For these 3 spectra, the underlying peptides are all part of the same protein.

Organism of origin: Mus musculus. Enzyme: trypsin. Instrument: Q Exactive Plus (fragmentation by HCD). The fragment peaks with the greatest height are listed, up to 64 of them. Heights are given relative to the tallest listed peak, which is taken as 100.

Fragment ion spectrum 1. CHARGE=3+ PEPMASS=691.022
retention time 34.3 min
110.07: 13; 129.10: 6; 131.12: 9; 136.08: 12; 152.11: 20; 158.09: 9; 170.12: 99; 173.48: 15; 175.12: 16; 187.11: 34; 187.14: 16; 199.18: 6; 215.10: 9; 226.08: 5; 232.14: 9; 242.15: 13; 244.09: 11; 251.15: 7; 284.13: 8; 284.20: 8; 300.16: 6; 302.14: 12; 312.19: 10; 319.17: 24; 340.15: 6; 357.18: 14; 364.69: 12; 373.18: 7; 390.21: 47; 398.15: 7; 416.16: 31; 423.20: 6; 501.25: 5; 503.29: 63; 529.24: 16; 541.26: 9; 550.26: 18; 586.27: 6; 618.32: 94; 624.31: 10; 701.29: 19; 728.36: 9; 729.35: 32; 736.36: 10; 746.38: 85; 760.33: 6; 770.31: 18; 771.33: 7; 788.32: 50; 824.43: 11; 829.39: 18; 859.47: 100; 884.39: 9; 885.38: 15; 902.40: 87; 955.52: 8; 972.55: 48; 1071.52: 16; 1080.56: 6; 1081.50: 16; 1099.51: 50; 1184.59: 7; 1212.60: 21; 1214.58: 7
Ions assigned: {"110.07": "immonium H", "136.08": "immonium Y", "158.09": "y_1-NH3", "175.12": "y_1", "232.14": "y_2", "242.15": "int(LQ)", "244.09": "int(QD)", "251.15": "int(HL)", "284.20": "int(PK[hydroxyisobutyryl]-CO)", "300.16": "int(DIA)", "302.14": "y_3-NH3", "312.19": "int(PK[hydroxyisobutyryl])", "319.17": "y_3", "357.18": "int(LQD)", "364.69": "y_7-H2O++", "373.18": "y_4-NH3", "390.21": "y_4", "398.15": "b_3-H2O", "416.16": "b_3", "423.20": "int(DHLG)", "501.25": "a_4", "503.29": "y_5", "529.24": "b_4", "550.26": "b_9++", "586.27": "b_5", "618.32": "y_6", "701.29": "b_6", "729.35": "y_7-NH3", "746.38": "y_7", "760.33": "a_7", "770.31": "b_7-H2O", "788.32": "b_7", "859.47": "y_8", "885.38": "b_8", "955.52": "y_9-NH3", "972.55": "y_9", "1071.52": "a_9", "1081.50": "b_9-H2O", "1099.51": "b_9", "1212.60": "b_10"}
Suggested sequence: YDHLGDSPK[hydroxyisobutyryl]ILQDIASGR - 90%

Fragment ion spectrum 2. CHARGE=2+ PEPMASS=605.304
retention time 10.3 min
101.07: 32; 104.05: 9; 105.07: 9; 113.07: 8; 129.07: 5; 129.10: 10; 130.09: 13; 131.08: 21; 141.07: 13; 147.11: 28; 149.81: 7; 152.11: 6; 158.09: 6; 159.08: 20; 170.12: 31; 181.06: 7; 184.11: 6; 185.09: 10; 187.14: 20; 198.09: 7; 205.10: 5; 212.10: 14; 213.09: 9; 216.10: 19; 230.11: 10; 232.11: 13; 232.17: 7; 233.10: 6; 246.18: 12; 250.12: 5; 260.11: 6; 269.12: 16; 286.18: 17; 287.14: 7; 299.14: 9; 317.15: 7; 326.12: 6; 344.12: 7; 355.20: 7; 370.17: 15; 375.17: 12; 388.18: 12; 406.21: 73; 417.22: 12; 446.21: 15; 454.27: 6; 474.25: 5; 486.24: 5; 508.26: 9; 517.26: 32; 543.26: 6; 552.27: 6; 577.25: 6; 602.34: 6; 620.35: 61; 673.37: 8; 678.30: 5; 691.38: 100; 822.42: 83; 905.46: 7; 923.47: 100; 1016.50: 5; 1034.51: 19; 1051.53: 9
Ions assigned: {"101.07": "immonium Q", "104.05": "immonium M", "129.10": "y_1-H2O", "130.09": "y_1-NH3", "131.08": "a_2", "141.07": "b_2-H2O", "147.11": "y_1", "159.08": "b_2", "198.09": "int(SQ-H2O)", "205.10": "int(TM-CO)", "212.10": "int(QT-H2O)", "216.10": "int(SQ)", "230.11": "int(QT)", "232.11": "int(C[Carbamidomethyl]V-CO)", "233.10": "int(TM)", "246.18": "y_2", "260.11": "int(C[Carbamidomethyl]V)", "269.12": "b_3-H2O", "286.18": "int(AK[hydroxyisobutyryl])", "287.14": "b_3", "299.14": "int(SQT-H2O)", "317.15": "int(SQT)", "370.17": "b_4-H2O", "375.17": "int(K[hydroxyisobutyryl]C[Carbamidomethyl])", "388.18": "b_4", "406.21": "y_3", "417.22": "int(MAK[hydroxyisobutyryl])", "446.21": "int(AK[hydroxyisobutyryl]C[Carbamidomethyl])", "517.26": "y_8-H2O++", "577.25": "int(MAK[hydroxyisobutyryl]C[Carbamidomethyl])", "602.34": "y_4-H2O", "620.35": "y_4", "691.38": "y_5", "822.42": "y_6", "905.46": "y_7-H2O", "923.47": "y_7", "1034.51": "y_8-NH3", "1051.53": "y_8"}
Suggested sequence: ASQTMAK[hydroxyisobutyryl]C[Carbamidomethyl]VK - 90%

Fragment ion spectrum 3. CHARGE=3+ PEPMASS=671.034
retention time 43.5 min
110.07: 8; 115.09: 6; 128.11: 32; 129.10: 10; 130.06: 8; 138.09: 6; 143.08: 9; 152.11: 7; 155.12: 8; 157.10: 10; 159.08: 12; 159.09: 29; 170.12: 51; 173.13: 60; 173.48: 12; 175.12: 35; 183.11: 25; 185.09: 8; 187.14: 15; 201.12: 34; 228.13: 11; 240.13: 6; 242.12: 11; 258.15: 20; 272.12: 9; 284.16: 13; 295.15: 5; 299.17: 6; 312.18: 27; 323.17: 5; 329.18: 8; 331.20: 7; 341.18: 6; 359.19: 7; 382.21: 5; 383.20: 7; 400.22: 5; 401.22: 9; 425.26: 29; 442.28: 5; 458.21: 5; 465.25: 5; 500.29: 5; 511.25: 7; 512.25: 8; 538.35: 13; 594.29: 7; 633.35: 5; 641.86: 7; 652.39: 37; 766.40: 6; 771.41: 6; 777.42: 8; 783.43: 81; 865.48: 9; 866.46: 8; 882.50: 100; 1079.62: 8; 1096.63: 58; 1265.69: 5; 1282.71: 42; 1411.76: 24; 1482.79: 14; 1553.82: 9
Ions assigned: {"110.07": "immonium H", "115.09": "int(AA-CO)", "129.10": "int(GV-CO)", "143.08": "int(AA)", "157.10": "int(GV)", "159.08": "int(TG)", "159.09": "immonium W", "173.13": "a_2", "175.12": "y_1", "183.11": "b_2-H2O", "201.12": "b_2", "228.13": "int(NI)", "240.13": "int(TGV-H2O)", "258.15": "int(TGV)", "272.12": "int(AAE)", "284.16": "b_3-H2O", "295.15": "y_2-NH3", "299.17": "int(GVAA)", "312.18": "y_2", "329.18": "int(TGVA)", "331.20": "a_4", "341.18": "b_4-H2O", "359.19": "b_4", "401.22": "int(WK[hydroxyisobutyryl])", "425.26": "y_3", "458.21": "int(AAEW)", "500.29": "int(WK[hydroxyisobutyryl]V)", "538.35": "y_4", "633.35": "y_9-NH3++", "641.86": "y_9++", "652.39": "y_5", "766.40": "y_6-NH3", "777.42": "y_12++", "783.43": "y_6", "865.48": "y_7-NH3", "882.50": "y_7", "1079.62": "y_8-NH3", "1096.63": "y_8", "1265.69": "y_9-NH3", "1282.71": "y_9", "1411.76": "y_10", "1482.79": "y_11", "1553.82": "y_12"}
Suggested sequence: VTTGVAAEWK[hydroxyisobutyryl]VMNILHR - 90%

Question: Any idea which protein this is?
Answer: NADH-ubiquinone oxidoreductase 75 kDa subunit, mitochondrial (Ndufs1, Q91VD9).

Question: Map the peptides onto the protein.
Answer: YDHLGDSPKILQDIASGR (442-459), VTTGVAAEWKVMNILHR (502-518), ASQTMAKCVK (703-712).

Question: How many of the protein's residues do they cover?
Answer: Sequence coverage: 45/727 residues, 6%.